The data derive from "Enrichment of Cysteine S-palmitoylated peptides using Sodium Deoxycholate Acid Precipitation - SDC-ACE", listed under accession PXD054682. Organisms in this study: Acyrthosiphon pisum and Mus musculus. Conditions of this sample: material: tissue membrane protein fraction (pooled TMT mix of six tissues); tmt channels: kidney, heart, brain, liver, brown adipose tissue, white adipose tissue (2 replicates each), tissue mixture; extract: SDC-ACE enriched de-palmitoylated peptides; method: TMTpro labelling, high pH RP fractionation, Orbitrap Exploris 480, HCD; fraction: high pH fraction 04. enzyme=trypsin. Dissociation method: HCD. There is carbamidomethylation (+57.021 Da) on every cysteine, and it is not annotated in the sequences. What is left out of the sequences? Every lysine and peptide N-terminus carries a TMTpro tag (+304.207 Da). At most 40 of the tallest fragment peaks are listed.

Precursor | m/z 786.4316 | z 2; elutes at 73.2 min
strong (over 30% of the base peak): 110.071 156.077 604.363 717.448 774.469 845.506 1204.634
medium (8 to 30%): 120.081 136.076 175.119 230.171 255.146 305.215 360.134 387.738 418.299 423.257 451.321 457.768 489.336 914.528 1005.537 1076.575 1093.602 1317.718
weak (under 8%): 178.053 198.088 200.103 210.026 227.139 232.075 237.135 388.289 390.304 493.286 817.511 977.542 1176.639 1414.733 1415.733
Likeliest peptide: LADIGACAQIVH (99%)
Formula: C62[13C]7H115N17[15N]2O20S
Bond coverage: 11 of 11
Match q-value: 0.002
Matched peaks: 156.077: y_1; 255.146: y_2; 418.299: b_1; 489.336: b_2; 604.363: b_3; 717.448: b_4; 774.469: b_5; 845.506: b_6; 1005.537: b_7; 1076.575: b_8; 1204.634: b_9; 1317.718: b_10; 237.135: y_2-H2O; 390.304: a_1; 817.511: a_6; 977.542: a_7; 1176.639: a_9; 200.103: int. AQ; 232.075: int. AC; 360.134: int. CAQ; 110.071: immonium H; 305.215: whole tag